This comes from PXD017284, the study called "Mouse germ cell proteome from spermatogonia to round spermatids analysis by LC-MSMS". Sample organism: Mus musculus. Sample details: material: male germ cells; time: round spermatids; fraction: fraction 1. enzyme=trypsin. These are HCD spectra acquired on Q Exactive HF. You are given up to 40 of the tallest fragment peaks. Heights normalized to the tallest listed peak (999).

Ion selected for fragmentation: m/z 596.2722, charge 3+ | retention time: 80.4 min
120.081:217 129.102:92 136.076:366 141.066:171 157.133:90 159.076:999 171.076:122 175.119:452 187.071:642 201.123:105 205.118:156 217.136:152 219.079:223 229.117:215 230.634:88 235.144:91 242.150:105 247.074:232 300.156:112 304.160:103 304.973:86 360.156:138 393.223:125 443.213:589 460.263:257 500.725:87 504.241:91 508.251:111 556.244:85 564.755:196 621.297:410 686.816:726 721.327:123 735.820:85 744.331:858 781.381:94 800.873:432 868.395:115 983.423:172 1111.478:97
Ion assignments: [(120.081, "imm. F"), (136.076, "imm. Y"), (159.076, "a2+"), (175.119, "y1+"), (187.071, "b2+"), (201.123, "int. LD-CO"), (219.079, "int. DM-CO"), (229.117, "int. LD"), (230.634, "y3++"), (242.150, "int. LQ"), (247.074, "int. DM"), (300.156, "b3+"), (304.160, "y2+"), (360.156, "int. LDM"), (443.213, "y6++"), (460.263, "y3+"), (500.725, "y7++"), (504.241, "int. LQDF"), (556.244, "y8-NH3++"), (564.755, "y8++"), (621.297, "y9++"), (686.816, "y10++"), (721.327, "y5-NH3+"), (735.820, "y11-NH3++"), (744.331, "y11++"), (800.873, "y12++"), (868.395, "y6-NH3+"), (983.423, "y7-NH3+"), (1111.478, "y8-NH3+")]
ID: DALDMLQDFYDRER (prob. 99%)
Monoisotopic mass: 1785.7992 Da
Precursor error: -2.5 ppm
Cleavages seen: 10 of 13
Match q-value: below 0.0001
From protein: ATP-dependent RNA helicase DHX58 (Dhx58, Q99J87)
Protein's organism: Mus musculus
Neutral mass: 1785.795 Da
Order taken from the database: D1-A2, F9-D11